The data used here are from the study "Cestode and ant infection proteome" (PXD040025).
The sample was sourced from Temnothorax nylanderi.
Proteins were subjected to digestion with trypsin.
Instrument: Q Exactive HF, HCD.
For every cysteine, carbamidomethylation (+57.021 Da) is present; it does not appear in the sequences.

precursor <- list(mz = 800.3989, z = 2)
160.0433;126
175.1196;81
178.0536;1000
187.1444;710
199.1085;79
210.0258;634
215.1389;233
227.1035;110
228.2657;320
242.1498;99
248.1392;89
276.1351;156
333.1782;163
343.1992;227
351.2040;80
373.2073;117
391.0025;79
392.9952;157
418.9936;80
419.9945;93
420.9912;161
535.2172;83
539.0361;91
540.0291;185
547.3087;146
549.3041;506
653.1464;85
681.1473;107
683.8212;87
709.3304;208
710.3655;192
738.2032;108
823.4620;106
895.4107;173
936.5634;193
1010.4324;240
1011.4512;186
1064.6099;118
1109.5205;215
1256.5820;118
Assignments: {"y3": 333.1782, "y5": 547.3087, "y6": 710.3655, "y7": 823.4620, "y9": 1064.6099}
Best match: SGEN[+0.9840]FQLLYTLADK
Certainty: low, 60%
Close rivals: SGENFQ[+0.9840]LLYTLADK (very low, 15%); SGENFQLLYTLADK isolated at M+1 (very low, 5%)
Neutral mass: 1598.783 Da